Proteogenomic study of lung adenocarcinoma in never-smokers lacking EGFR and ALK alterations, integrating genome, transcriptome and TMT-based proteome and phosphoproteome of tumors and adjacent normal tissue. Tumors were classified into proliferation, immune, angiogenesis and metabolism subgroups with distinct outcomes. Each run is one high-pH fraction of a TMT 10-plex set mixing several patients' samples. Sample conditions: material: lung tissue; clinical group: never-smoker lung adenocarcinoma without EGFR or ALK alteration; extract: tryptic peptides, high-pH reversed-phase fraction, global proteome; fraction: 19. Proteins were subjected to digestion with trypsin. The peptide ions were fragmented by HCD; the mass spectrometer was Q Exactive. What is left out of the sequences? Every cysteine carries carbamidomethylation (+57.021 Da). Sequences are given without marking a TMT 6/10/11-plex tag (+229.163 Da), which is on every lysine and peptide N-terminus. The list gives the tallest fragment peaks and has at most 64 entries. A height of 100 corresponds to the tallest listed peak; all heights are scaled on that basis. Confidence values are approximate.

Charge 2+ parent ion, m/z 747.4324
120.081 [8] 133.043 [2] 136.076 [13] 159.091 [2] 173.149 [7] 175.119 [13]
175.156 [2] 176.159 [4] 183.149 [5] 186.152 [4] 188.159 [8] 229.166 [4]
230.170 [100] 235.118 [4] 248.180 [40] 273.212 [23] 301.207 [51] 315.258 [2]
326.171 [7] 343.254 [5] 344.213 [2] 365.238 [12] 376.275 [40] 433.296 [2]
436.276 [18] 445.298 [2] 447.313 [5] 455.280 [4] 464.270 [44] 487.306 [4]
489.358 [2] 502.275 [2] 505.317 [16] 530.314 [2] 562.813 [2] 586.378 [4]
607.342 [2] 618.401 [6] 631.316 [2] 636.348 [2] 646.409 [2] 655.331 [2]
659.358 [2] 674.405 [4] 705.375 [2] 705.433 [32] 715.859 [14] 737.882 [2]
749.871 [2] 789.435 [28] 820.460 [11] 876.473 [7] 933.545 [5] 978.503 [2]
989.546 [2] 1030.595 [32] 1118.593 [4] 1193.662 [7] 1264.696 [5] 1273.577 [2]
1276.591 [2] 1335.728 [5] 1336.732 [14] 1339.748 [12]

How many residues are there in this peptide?
Residues: 9.

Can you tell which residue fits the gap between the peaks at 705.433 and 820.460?
The match is aspartate (D): gap 115.027, residue mass 115.027.

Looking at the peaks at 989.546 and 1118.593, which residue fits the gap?
The interval measures 129.047 and matches glutamate (E), residue mass 129.043.

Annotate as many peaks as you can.
y1+ +K 376.28; y2+ +E 505.32; y3+ +L 618.40; y4+ +S 705.43; y5+ +D 820.46; y6+ +L 933.55; y7+ +P 1030.60; y8+ +Y 1193.66; b1+ +A 301.21; b2+ +Y 464.27; b4+ +PL 674.41; b5+ +D 789.44; b6+ +S 876.47; b7+ +L 989.55; b8+ +E 1118.59; y2-H2O+ 487.31; y4-H2O++ 344.21; a1+ 273.21; a2+ 436.28; a4+ 646.41; internal PLD 326.17; internal PLDSLE 655.33; imm. Y 136.08; intact tag 230.17

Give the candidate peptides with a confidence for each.
  AYPLDSLEK: 0.99